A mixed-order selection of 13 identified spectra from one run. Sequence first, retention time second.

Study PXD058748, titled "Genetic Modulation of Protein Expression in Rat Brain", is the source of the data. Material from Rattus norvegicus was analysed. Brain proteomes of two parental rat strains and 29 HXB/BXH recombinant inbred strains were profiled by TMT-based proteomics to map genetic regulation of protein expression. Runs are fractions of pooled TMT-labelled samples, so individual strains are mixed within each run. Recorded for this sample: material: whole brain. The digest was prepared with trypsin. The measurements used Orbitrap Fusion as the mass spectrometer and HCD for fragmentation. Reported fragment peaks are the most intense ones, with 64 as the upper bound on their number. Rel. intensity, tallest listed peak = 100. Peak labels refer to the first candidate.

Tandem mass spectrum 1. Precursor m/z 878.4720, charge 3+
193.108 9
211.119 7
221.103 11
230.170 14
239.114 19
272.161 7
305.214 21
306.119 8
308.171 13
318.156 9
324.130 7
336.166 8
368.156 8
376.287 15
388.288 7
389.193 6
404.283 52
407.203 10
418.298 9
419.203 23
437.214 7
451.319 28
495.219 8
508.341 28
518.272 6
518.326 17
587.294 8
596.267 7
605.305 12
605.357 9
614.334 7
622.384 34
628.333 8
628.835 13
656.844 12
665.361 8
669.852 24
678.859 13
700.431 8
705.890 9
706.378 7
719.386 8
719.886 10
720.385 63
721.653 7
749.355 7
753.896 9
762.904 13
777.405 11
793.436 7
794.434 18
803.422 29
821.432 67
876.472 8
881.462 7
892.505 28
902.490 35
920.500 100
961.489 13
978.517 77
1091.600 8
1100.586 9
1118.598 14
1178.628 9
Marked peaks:
451.319 → y1 +K[TMTpro]
508.341 → y2 +G
622.384 → y3 +N
794.434 → y5 +GD
881.462 → y6 +S
978.517 → y7 +P
1091.600 → y8 +L
1178.628 → y9 +S
404.283 → b1 +[TMTpro]-V
518.326 → b2 +N
605.357 → b3 +S
720.385 → b4 +D
821.432 → b5 +T
920.500 → b6 +V
1118.598 → b8 +PT
628.333 → b9(2+) +H
678.859 → b10(2+) +T
777.405 → y5-NH3
961.489 → y7-NH3
803.422 → b5-H2O
902.490 → b6-H2O
1100.586 → b8-H2O
669.852 → b10-H2O(2+)
719.386 → b11-H2O(2+)
762.904 → b12-H2O(2+)
376.287 → a1
793.436 → a5
892.505 → a6
211.119 → TH-CO internal
221.103 → TH-H2O internal
239.114 → TH internal
318.156 → PTH-H2O internal
336.166 → PTH internal
437.214 → PTHT internal
305.214 → tag ion
719.886 → b11-H2O(2+) 13C
Putative peptide: [TMTpro]-VNSDTVPTHTVSLPSGDNGK[TMTpro] (99%)
Elution time: 42.0 minutes

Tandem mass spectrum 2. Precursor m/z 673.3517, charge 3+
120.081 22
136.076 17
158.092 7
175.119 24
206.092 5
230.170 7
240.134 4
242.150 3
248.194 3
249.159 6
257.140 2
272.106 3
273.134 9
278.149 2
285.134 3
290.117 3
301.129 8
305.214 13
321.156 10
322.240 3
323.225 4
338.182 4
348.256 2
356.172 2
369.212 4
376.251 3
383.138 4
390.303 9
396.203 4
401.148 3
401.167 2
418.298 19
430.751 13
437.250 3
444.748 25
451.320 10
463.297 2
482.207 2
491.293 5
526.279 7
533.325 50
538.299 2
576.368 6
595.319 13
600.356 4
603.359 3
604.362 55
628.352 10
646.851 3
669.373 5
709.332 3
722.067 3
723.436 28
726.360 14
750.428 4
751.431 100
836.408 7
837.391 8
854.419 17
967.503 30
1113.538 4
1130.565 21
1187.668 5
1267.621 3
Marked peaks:
175.119 → y1 +R
338.182 → y2 +Y
437.250 → y3 +V
538.299 → y4 +T
595.319 → y5 +G
726.360 → y6 +M
854.419 → y7 +Q
967.503 → y8 +I
1130.565 → y9 +Y
1267.621 → y10 +H
418.298 → b1 +[TMTpro]-I
533.325 → b2 +D
604.362 → b3 +A
751.431 → b4 +F
444.748 → b5(2+) +H
526.279 → b6(2+) +Y
646.851 → b8(2+) +IQ
158.092 → y1-NH3
321.156 → y2-NH3
709.332 → y6-NH3
836.408 → y7-H2O
837.391 → y7-NH3
1113.538 → y9-NH3
390.303 → a1
576.368 → a3
723.436 → a4
242.150 → IQ internal
257.140 → FH-CO internal
272.106 → MGT-H2O internal
273.134 → HY-CO internal
285.134 → FH internal
290.117 → MGT internal
301.129 → HY internal
356.172 → AFH internal
120.081 → immonium F
136.076 → immonium Y
305.214 → tag ion
Putative peptide: [TMTpro]-IDAFHYIQMGTVYR (99%)
Elution time: 70.0 minutes

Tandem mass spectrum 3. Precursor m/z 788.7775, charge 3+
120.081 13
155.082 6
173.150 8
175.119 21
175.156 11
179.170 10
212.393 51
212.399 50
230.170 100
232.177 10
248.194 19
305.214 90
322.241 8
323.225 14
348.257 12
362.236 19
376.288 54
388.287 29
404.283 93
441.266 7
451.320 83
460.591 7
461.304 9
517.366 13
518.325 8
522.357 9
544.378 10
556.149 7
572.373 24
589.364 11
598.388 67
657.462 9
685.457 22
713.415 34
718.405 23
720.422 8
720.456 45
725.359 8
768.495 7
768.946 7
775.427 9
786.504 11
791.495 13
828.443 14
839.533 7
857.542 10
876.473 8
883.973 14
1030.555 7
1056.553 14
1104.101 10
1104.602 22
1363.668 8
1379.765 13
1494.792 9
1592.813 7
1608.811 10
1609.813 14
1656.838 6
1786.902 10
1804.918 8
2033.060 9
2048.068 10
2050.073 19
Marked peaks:
451.320 → y1 +K[TMTpro]
598.388 → y2 +F
713.415 → y3 +D
828.443 → y4 +D
1056.553 → y6 +LD
404.283 → b1 +[TMTpro]-V
461.304 → b2 +G
518.325 → b3 +G
589.364 → b4 +A
718.405 → b5 +E
775.427 → b6 +G
876.473 → b7 +T
768.946 → b10(2+) +K[TMTpro]LD
883.973 → b12(2+) +DD
376.288 → a1
720.422 → EGTK[TMTpro] internal
120.081 → immonium F
305.214 → tag ion
Putative peptide: [TMTpro]-VGGAEGTK[TMTpro]LDDDFK[TMTpro] (99%)
Elution time: 50.2 minutes

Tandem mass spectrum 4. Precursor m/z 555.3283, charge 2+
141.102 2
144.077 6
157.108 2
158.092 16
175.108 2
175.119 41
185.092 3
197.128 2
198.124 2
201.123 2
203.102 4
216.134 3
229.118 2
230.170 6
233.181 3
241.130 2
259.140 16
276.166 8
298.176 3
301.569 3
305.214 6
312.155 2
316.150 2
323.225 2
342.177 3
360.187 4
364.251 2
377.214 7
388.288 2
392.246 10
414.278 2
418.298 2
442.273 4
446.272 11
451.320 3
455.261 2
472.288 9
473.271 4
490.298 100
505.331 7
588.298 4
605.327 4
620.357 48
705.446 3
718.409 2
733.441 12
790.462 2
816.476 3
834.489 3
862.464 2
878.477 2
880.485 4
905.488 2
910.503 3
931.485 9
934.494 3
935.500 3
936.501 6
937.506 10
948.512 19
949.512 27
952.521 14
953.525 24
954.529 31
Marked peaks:
175.119 → y1 +R
276.166 → y2 +T
377.214 → y3 +T
490.298 → y4 +L
605.327 → y5 +D
718.409 → y6 +L
392.246 → b1 +[TMTpro]-S
505.331 → b2 +L
620.357 → b3 +D
733.441 → b4 +L
834.489 → b5 +T
157.108 → y1-H2O
158.092 → y1-NH3
259.140 → y2-NH3
360.187 → y3-NH3
472.288 → y4-H2O
473.271 → y4-NH3
588.298 → y5-NH3
816.476 → b5-H2O
364.251 → a1
705.446 → a4
175.108 → TT-CO internal
185.092 → TT-H2O internal
201.123 → LD-CO internal
203.102 → TT internal
229.118 → LD internal
305.214 → tag ion
Putative peptide: [TMTpro]-SLDLTTR (98%)
Elution time: 30.1 minutes

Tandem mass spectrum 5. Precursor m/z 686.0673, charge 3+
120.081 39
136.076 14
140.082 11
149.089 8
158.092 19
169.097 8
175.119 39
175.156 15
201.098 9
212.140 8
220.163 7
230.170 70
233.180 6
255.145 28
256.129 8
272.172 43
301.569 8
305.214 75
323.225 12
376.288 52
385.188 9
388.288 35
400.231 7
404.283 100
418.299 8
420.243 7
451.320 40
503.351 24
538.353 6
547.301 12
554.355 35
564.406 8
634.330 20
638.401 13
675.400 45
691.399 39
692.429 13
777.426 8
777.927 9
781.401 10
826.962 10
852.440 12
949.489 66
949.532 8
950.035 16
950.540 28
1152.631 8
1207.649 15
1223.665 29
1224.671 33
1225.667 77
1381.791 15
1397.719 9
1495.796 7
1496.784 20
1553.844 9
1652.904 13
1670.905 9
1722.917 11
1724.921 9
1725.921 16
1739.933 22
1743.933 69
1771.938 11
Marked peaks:
175.119 → y1 +R
272.172 → y2 +P
400.231 → y3 +Q
547.301 → y4 +F
634.330 → y5 +S
781.401 → y6 +F
852.440 → y7 +A
949.489 → y8 +P
1381.791 → y9 +K[TMTpro]
691.399 → y9(2+)
1553.844 → y11 +GD
777.426 → y11(2+)
1652.904 → y12 +V
826.962 → y12(2+)
404.283 → b1 +[TMTpro]-V
503.351 → b2 +V
675.400 → b4 +GD
554.355 → b5(2+) +K[TMTpro]
638.401 → b7(2+) +PA
158.092 → y1-NH3
255.145 → y2-NH3
376.288 → a1
169.097 → PA internal
120.081 → immonium F
305.214 → tag ion
777.927 → y11(2+) 13C
Putative peptide: [TMTpro]-VVGDK[TMTpro]PAFSFQPR (99%)
Elution time: 53.9 minutes

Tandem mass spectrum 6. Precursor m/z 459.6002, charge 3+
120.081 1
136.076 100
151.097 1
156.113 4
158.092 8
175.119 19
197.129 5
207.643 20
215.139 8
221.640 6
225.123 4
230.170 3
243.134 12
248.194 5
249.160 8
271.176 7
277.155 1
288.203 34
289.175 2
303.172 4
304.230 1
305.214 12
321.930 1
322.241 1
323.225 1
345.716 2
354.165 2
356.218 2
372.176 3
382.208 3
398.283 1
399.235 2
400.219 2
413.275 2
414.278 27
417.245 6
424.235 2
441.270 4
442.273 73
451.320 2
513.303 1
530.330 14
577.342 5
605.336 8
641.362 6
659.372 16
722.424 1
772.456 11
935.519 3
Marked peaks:
175.119 → y1 +R
288.203 → y2 +L
417.245 → y3 +E
530.330 → y4 +I
659.372 → y5 +E
772.456 → y6 +L
935.519 → y7 +Y
442.273 → b1 +[TMTpro]-H
221.640 → b1(2+)
605.336 → b2 +Y
303.172 → b2(2+)
424.235 → b4(2+) +LE
158.092 → y1-NH3
271.176 → y2-NH3
399.235 → y3-H2O
400.219 → y3-NH3
513.303 → y4-NH3
641.362 → y5-H2O
414.278 → a1
577.342 → a2
215.139 → LE-CO internal
225.123 → LE-H2O internal
243.134 → LE internal
249.160 → YL-CO internal
277.155 → YL internal
354.165 → EIE-H2O internal
356.218 → LEI internal
372.176 → EIE internal
136.076 → immonium Y
305.214 → tag ion
Putative peptide: [TMTpro]-HYLEIELR (99%)
Elution time: 45.4 minutes

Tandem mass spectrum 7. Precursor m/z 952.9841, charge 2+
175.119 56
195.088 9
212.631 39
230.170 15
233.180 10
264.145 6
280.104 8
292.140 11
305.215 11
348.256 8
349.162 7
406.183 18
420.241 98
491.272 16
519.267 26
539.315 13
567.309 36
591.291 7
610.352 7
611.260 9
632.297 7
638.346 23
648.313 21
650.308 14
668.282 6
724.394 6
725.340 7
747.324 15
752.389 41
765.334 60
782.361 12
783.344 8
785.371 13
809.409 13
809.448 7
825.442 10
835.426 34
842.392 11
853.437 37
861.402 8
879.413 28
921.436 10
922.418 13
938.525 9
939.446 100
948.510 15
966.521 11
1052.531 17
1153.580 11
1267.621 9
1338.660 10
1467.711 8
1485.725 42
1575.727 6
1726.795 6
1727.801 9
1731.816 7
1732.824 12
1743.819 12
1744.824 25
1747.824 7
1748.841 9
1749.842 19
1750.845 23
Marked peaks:
175.119 → y1 +R
591.291 → y5
648.313 → y6 +G
785.371 → y7 +H
842.392 → y8 +G
939.446 → y9 +P
1052.531 → y10 +I
1153.580 → y11 +T
1267.621 → y12 +N
1338.660 → y13 +A
1485.725 → y14 +F
420.241 → b1 +[TMTpro]-D
567.309 → b2 +F
638.346 → b3 +A
752.389 → b4 +N
853.437 → b5 +T
966.521 → b6 +I
921.436 → y9-H2O
922.418 → y9-NH3
1467.711 → y14-H2O
835.426 → b5-H2O
948.510 → b6-H2O
539.315 → a2
610.352 → a3
724.394 → a4
825.442 → a5
938.525 → a6
195.088 → GH internal
292.140 → PGH internal
349.162 → PGHG internal
406.183 → PGHGG internal
519.267 → PGHGGI internal
305.215 → tag ion
Putative peptide: [TMTpro]-DFANTIPGHGGIMDR (99%)
Elution time: 44.7 minutes

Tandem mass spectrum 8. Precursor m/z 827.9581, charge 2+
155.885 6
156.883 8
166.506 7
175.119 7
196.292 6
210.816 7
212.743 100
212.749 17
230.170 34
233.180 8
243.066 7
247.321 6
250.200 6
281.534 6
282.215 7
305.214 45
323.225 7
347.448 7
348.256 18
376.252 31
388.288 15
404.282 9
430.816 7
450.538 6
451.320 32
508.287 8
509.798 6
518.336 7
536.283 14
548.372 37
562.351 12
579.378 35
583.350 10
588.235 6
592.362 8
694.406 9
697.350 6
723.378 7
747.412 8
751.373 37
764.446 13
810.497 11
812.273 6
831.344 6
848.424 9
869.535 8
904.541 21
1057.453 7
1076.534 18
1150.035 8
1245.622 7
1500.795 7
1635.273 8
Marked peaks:
451.320 → y1 +K[TMTpro]
579.378 → y2 +Q
694.406 → y3 +D
904.541 → y5 +PI
509.798 → y6(2+) +N
376.252 → b1 +[TMTpro]-A
536.283 → b2 +C[Carbamidomethyl]
751.373 → b4 +TN
848.424 → b5 +P
1076.534 → b7 +ID
562.351 → y2-NH3
348.256 → a1
508.287 → a2
723.378 → a4
305.214 → tag ion
Putative peptide: [TMTpro]-AC[Carbamidomethyl]TNPIDQK[TMTpro] (99%)
Elution time: 28.2 minutes

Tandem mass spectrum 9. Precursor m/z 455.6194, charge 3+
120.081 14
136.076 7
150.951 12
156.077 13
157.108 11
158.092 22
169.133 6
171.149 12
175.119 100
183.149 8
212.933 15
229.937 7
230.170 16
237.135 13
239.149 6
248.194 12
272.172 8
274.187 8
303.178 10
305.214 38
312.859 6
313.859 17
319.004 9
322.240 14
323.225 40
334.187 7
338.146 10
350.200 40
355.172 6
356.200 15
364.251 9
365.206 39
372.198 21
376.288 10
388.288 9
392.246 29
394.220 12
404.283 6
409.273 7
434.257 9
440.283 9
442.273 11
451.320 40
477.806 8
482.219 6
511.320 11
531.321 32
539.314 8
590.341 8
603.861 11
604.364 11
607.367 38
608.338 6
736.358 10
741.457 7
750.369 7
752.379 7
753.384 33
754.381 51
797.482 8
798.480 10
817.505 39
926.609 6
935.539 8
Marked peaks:
175.119 → y1 +R
274.187 → y2 +V
607.367 → y5 +PVH
817.505 → y7 +PL
392.246 → b1 +[TMTpro]-S
477.806 → b6(2+)
157.108 → y1-H2O
158.092 → y1-NH3
394.220 → y3-NH3
590.341 → y5-NH3
531.321 → b2-NH3
741.457 → b4-NH3
364.251 → a1
334.187 → PVH internal
305.214 → tag ion
Putative peptide: [TMTpro]-SRPLPVHVR (99%)
Elution time: 12.2 minutes

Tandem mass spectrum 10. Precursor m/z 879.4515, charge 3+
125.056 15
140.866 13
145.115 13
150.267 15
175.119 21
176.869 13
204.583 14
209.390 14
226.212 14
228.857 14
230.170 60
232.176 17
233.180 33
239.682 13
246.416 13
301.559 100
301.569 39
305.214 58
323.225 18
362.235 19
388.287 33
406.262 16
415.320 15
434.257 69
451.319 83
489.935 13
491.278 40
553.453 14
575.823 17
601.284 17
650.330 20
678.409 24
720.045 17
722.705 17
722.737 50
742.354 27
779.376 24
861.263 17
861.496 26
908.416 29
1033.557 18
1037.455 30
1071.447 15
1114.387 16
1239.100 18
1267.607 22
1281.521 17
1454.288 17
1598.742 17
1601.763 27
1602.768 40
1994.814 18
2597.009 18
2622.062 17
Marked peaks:
451.319 → y1 +K[TMTpro]
678.409 → y6(2+)
434.257 → b1 +[TMTpro]-E
650.330 → b3 +SE
779.376 → b4 +E
908.416 → b5 +E
1037.455 → b6 +E
1281.521 → b8 +ED
406.262 → a1
305.214 → tag ion
Putative peptide: [TMTpro]-ESEEEEEDTEQNK[TMTpro]K[TMTpro] (99%)
Elution time: 15.6 minutes

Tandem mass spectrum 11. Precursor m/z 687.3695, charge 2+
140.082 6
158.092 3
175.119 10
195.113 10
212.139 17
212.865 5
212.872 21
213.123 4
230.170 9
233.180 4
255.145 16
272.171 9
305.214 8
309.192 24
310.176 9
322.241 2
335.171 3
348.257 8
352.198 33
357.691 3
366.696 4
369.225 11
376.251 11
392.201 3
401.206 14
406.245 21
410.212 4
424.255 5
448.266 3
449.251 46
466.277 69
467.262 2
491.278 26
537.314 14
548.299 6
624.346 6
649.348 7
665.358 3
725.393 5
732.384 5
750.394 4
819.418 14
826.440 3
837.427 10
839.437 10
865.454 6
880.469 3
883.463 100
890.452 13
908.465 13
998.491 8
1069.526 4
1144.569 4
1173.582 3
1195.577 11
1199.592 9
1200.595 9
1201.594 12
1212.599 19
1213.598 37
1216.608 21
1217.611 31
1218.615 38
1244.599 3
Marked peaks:
175.119 → y1 +R
272.171 → y2 +P
369.225 → y3 +P
466.277 → y4 +P
537.314 → y5 +A
624.346 → y6 +S
725.393 → y7 +T
826.440 → y8 +T
883.463 → y9 +G
998.491 → y10 +D
376.251 → b1 +[TMTpro]-A
491.278 → b2 +D
548.299 → b3 +G
649.348 → b4 +T
750.394 → b5 +T
837.427 → b6 +S
908.465 → b7 +A
158.092 → y1-NH3
255.145 → y2-NH3
352.198 → y3-NH3
448.266 → y4-H2O
449.251 → y4-NH3
865.454 → y9-H2O
732.384 → b5-H2O
819.418 → b6-H2O
890.452 → b7-H2O
348.257 → a1
880.469 → a7
195.113 → PP internal
305.214 → tag ion
Putative peptide: [TMTpro]-ADGTTSAPPPR (99%)
Elution time: 10.4 minutes

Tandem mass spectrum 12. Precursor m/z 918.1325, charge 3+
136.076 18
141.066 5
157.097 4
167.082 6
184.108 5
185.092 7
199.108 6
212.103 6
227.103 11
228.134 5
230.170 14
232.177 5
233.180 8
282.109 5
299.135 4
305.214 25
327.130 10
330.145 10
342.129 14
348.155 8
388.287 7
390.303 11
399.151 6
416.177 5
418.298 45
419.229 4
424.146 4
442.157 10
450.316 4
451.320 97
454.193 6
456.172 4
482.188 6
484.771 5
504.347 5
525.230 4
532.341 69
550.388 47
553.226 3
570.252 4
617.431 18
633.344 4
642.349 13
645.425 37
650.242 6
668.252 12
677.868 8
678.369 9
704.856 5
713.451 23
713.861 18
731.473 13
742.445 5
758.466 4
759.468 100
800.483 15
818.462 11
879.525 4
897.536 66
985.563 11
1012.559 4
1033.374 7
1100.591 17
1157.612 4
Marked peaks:
451.320 → y1 +K[TMTpro]
550.388 → y2 +V
713.451 → y3 +Y
800.483 → y4 +S
897.536 → y5 +P
1012.559 → y6 +D
418.298 → b1 +[TMTpro]-L
532.341 → b2 +N
645.425 → b3 +I
759.468 → b4 +N
985.563 → b6 +PE
1100.591 → b7 +D
1157.612 → b8 +G
879.525 → y5-H2O
742.445 → b4-NH3
390.303 → a1
504.347 → a2
617.431 → a3
731.473 → a4
157.097 → PS-CO internal
167.082 → PS-H2O internal
184.108 → NP-CO internal
185.092 → PS internal
199.108 → PE-CO internal
212.103 → NP internal
227.103 → PE internal
228.134 → NI internal
330.145 → PSY-H2O internal
342.129 → PED internal
348.155 → PSY internal
399.151 → PEDG internal
456.172 → NPED internal
136.076 → immonium Y
305.214 → tag ion
Putative peptide: [TMTpro]-LNINPEDGM[Oxidation]ADYSDPSYVK[TMTpro] (90%)
Elution time: 51.4 minutes

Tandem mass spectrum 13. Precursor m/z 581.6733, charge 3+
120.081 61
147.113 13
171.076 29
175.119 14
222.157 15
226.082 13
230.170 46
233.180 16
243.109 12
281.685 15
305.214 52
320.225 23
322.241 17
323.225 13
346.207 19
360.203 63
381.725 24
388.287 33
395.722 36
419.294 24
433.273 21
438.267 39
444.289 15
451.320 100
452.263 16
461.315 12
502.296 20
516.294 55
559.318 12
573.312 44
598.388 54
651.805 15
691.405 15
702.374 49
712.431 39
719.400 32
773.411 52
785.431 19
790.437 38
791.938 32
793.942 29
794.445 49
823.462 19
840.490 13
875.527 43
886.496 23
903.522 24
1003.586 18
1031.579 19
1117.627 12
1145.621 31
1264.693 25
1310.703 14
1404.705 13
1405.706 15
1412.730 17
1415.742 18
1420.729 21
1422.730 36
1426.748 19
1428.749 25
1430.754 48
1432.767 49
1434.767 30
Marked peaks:
451.320 → y1 +K[TMTpro]
598.388 → y2 +F
712.431 → y3 +N
840.490 → y4 +Q
461.315 → b1 +[TMTpro]-R
719.400 → b3 +EE
360.203 → b3(2+)
790.437 → b4 +A
395.722 → b4(2+)
903.522 → b5 +I
452.263 → b5(2+)
1031.579 → b6 +Q
516.294 → b6(2+)
1145.621 → b7 +N
573.312 → b7(2+)
823.462 → y4-NH3
1264.693 → y8-H2O
702.374 → b3-NH3
773.411 → b4-NH3
886.496 → b5-NH3
691.405 → a3
875.527 → a5
1003.586 → a6
1117.627 → a7
243.109 → QN internal
120.081 → immonium F
305.214 → tag ion
Putative peptide: [TMTpro]-REEAIQNFK[TMTpro] (99%)
Elution time: 29.9 minutes